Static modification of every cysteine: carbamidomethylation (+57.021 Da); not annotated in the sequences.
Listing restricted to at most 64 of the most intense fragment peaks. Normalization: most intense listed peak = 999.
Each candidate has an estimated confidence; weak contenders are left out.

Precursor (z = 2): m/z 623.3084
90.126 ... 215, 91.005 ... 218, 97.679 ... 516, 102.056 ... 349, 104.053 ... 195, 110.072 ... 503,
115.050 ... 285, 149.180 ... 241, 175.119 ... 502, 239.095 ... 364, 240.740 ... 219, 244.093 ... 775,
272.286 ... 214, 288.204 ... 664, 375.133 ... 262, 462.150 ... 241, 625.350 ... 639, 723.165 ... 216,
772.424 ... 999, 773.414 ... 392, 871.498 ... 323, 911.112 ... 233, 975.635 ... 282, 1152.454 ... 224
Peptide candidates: {"GGEMVFANHKR": 0.90}
Modifications: none; Chemical formula: C53H84N18O15S; Mass error: -5.0 ppm; Intensity explained: 53%; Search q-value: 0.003; Measured neutral mass: 1244.602 Da; Residues the ladder does not order: A7-K10
Fragment matches:
102.06 imm E
104.05 imm M
110.07 imm H
115.05 b2
175.12 y1
244.09 b3
375.13 b4
625.35 y5
772.42 y6
871.50 y7

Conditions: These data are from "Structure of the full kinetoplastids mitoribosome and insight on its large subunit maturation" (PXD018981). Species listed for the study: Leishmania tarentolae and Trypanosoma cruzi cruzi. Proteins were proteolysed with trypsin. Acquisition details: instrument Q Exactive, fragmentation HCD.